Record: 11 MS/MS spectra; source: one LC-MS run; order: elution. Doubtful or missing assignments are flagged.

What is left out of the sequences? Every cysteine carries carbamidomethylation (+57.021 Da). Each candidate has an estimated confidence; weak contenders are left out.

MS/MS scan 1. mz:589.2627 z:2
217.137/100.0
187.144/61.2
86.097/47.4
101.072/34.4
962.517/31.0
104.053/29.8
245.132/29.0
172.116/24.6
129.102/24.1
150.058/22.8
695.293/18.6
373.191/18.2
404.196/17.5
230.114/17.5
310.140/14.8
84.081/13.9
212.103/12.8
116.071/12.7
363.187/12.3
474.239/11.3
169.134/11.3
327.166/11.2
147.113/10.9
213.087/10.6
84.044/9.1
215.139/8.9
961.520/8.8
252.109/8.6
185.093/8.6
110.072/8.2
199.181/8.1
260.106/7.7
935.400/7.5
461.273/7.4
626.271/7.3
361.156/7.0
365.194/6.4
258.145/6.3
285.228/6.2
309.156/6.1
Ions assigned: nothing assigned
Rank 1: unassigned
Observed mass: 1176.511 Da

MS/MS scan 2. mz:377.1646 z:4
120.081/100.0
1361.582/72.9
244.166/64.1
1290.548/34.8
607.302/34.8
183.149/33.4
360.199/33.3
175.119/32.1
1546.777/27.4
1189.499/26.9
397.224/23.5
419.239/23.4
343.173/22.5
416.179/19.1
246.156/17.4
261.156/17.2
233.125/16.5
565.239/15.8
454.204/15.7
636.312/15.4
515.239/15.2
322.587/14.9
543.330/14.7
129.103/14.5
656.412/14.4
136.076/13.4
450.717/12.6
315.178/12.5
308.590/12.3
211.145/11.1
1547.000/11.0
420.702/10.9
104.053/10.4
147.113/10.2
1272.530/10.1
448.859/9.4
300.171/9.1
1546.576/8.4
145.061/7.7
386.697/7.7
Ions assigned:
175.119,y1
246.156,y2
360.199,y3
636.312,y5
515.239,y8^2+
1189.499,y9
1290.548,y10
1361.582,y11
145.061,b2
343.173,y3-NH3
1272.530,y10-H2O
120.081,imm F
Rank 1: GSATCELIFENAR + a calcium ion in place of two protons (+37.947 Da) (site open), 90%
Observed mass: 1504.629 Da

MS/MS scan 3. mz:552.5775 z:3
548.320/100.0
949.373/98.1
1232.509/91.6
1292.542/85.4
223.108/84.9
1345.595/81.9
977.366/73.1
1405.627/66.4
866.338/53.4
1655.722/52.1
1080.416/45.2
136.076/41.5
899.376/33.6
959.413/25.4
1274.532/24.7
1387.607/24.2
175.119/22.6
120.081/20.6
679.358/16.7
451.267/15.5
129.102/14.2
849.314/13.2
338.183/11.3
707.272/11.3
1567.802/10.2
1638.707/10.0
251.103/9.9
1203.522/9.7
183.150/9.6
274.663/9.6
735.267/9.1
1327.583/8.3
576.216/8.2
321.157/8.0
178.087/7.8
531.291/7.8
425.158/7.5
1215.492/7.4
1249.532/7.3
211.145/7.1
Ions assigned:
175.119,y1
338.183,y2
451.267,y3
548.320,y4
274.663,y4^2+
679.358,y5
1292.542,y11
1405.627,y12
251.103,b2
735.267,b6
849.314,b8
977.366,b9
321.157,y2-NH3
531.291,y4-NH3
1274.532,y11-H2O
1387.607,y12-H2O
223.108,a2
707.272,a6
949.373,a9
1655.722,precursor
183.150,internal PL-CO
211.145,internal PL
120.081,imm F
136.076,imm Y
Rank 1: SYIGFEGGQMPLYR and a calcium ion in place of two protons (+37.947 Da), position not fixed by the fragments, 90%
Observed mass: 1654.711 Da

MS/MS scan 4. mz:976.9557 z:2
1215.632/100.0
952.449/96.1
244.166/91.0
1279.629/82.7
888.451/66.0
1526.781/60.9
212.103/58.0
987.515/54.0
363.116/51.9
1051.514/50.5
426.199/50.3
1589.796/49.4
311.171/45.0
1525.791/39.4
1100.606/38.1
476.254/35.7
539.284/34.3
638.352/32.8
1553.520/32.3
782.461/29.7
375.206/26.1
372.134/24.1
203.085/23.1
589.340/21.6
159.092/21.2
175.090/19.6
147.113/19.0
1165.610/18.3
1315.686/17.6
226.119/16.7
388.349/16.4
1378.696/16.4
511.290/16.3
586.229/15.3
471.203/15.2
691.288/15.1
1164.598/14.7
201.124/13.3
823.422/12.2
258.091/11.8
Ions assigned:
147.113,y1
244.166,y2
375.206,y3
476.254,y4
589.340,y5
952.449,y8
1051.514,y9
1164.598,y10
1279.629,y11
1378.696,y12
1589.796,y14
203.085,b2
363.116,b3
888.451,y8-CH4SO
987.515,y9-CH4SO
1100.606,y10-CH4SO
1215.632,y11-CH4SO
1525.791,y14-CH4SO
175.090,a2
201.124,internal VT
212.103,internal PN
258.091,internal CP
311.171,internal PNV
372.134,internal CPN
426.199,internal PNVD
471.203,internal CPNV
539.284,internal PNVDL
638.352,internal PNVDLV
1165.610,y10 13C
1526.781,y14-CH4SO 13C
Rank 1: AMCPNVDLVTM[Oxidation]DITMPK at M+1, 99%
Modifications: oxidation on M11 | Molecular formula: C81H138N20O27S4 | Observed mass: 1951.897 Da (M+1 peak)

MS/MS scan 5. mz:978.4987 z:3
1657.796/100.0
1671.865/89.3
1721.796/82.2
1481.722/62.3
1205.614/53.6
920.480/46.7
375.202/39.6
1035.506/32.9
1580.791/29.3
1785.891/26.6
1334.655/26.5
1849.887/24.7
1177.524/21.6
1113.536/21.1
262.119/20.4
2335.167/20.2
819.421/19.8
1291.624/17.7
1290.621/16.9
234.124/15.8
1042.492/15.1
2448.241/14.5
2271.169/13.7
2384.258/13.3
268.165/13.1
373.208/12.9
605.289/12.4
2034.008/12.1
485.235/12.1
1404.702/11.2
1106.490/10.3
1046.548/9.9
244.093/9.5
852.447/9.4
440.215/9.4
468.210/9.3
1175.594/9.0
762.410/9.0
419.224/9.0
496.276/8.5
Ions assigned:
468.210,y7^2+
1106.490,y9
1177.524,y10
1721.796,y15
1849.887,y16
2034.008,y18
2335.167,y21
2448.241,y22
485.235,b5
1042.492,y9-CH4SO
1113.536,y10-CH4SO
1657.796,y15-CH4SO
1785.891,y16-CH4SO
2271.169,y21-CH4SO
2384.258,y22-CH4SO
373.208,internal STIA
Rank 1: GAENILSTIAIKPGQYVAGNM[Oxidation]YFTTTR at M+1, 85%
Modifications: oxidation on M21 | Molecular formula: C130H206N34O41S | Observed mass: 2932.474 Da (M+1 peak)

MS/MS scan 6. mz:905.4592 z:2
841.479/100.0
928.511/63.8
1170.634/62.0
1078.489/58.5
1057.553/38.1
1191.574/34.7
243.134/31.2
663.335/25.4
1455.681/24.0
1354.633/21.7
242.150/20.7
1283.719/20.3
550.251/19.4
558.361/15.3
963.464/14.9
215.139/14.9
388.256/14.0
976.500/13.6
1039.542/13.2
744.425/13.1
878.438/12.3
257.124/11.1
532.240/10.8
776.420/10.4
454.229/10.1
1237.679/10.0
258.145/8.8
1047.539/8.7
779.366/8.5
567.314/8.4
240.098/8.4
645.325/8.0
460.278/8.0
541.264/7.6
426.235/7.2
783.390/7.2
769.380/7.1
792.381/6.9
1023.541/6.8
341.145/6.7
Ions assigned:
460.278,y4
963.464,y8
1078.489,y9
1191.574,y10
1354.633,y11
1455.681,y12
242.150,b3
258.145,y2-H2O
Rank 1: ALGLTYLN[Deamidated]GMWEALEK, 90%
Modifications: deamidation on N8 | Molecular formula: C83H128N18O25S | Mass error: +1.1 ppm | Observed mass: 1808.904 Da

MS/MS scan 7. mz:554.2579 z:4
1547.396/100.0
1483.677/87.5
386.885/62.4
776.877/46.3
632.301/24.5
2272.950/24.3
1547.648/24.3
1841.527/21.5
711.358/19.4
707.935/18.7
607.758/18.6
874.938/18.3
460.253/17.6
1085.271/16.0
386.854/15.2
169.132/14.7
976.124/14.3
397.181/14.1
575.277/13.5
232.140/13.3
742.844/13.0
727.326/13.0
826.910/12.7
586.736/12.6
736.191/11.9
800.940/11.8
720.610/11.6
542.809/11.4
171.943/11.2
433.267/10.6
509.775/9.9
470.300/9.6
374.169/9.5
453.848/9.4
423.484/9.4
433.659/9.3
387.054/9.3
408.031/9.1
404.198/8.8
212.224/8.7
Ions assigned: nothing assigned
Rank 1: not identified
Observed mass: 2213.002 Da

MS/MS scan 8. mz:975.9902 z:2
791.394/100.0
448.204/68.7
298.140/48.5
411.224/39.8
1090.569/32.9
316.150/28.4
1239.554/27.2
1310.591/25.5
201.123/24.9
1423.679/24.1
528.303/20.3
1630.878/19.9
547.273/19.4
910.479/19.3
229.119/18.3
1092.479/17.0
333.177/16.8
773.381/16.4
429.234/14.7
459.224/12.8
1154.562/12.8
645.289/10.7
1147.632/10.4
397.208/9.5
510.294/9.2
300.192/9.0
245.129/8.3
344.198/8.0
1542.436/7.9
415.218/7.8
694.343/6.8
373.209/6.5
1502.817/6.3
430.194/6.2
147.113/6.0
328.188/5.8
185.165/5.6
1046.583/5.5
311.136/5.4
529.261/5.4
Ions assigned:
147.113,y1
333.177,y3
448.204,y4
547.273,y5
694.343,y6
791.394,y7
1092.479,y10
1239.554,y11
1310.591,y12
1423.679,y13
229.119,b2
316.150,b3
429.234,b4
528.303,b5
430.194,y4-H2O
529.261,y5-H2O
773.381,y7-H2O
298.140,b3-H2O
411.224,b4-H2O
510.294,b5-H2O
201.123,a2
245.129,internal PF
300.192,internal SLV
344.198,internal PFV
459.224,internal PFVN[Deamidated]
645.289,internal PFVN[Deamidated]GE
Rank 1: DLSLVLAFDGEPFVN[Deamidated]GEK, 99%
Modifications: deamidation on N15 | Molecular formula: C89H135N19O30 | Mass error: +1.9 ppm | Observed mass: 1949.966 Da

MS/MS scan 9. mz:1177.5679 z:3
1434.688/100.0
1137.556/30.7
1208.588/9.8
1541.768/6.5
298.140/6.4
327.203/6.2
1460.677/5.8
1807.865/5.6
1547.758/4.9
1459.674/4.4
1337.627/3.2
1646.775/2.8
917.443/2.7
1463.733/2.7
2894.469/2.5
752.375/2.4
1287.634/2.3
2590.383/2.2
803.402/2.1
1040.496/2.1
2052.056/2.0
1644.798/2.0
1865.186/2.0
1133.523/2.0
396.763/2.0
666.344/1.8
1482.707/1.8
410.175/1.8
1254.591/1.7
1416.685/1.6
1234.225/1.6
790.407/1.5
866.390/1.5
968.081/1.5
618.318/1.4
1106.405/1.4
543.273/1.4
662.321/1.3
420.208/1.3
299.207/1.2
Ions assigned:
618.318,y6
790.407,y8
1040.496,y10
1137.556,y11
1208.588,y12
1337.627,y13
1434.688,y14
1547.758,y15
298.140,b3
1254.591,b11
1482.707,b13
1416.685,y14-H2O
866.390,b8-H2O
Rank 1: EAPELSQEQLEN[Deamidated]LLDSWIPEAPSYTAEGGTVR, 80%; else EAPELSQEQLENLLDSWIPEAPSYTAEGGTVR at M+1, 5%
Either deamidation, or the instrument picked a heavier isotope.
Observed mass: 3529.682 Da

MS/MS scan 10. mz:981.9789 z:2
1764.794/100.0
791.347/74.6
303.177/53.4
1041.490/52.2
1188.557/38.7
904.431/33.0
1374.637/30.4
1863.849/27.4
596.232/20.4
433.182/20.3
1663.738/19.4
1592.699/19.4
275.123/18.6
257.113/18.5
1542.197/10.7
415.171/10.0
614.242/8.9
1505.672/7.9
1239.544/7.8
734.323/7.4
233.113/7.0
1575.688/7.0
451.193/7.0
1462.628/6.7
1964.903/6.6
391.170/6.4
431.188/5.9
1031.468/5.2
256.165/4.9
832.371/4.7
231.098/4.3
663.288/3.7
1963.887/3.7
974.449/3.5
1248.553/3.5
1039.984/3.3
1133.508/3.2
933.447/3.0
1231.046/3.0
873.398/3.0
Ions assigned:
303.177,y2
663.288,y5
734.323,y6
791.347,y7
904.431,y8
1041.490,y9
1188.557,y10
1374.637,y11
1505.672,y12
1592.699,y13
1663.738,y14
832.371,y14^2+
1764.794,y15
1863.849,y16
1575.688,y13-NH3
Rank 1: VVTASMWFHIGANMDQR, 90%
Modifications: none | Molecular formula: C86H131N25O24S2 | Mass error: +9.8 ppm | Observed mass: 1961.943 Da

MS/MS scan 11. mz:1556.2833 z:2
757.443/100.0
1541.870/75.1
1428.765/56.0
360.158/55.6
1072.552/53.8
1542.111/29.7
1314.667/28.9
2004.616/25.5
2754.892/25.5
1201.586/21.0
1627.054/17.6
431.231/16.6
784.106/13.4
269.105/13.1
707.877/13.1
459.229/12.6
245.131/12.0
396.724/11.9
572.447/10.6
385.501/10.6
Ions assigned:
757.443,y7
1072.552,y10
1201.586,y11
1314.667,y12
245.131,b2
360.158,b3
459.229,b4
431.231,a4
Rank 1: MLDVISSYSDEVTELLLEGEEPSAELIK at M+2, 90%
Modifications: none | Molecular formula: C136H221N29O51S | Observed mass: 3110.552 Da (M+2 peak)

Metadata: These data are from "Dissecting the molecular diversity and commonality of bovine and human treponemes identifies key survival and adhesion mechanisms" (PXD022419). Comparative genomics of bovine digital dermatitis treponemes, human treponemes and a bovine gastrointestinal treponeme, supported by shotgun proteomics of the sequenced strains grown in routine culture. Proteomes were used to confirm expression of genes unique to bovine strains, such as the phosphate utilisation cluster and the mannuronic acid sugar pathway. Experimental condition: organism: Treponema phagedenis; material: cell pellet. The sample was digested using trypsin. Recorded on Q Exactive.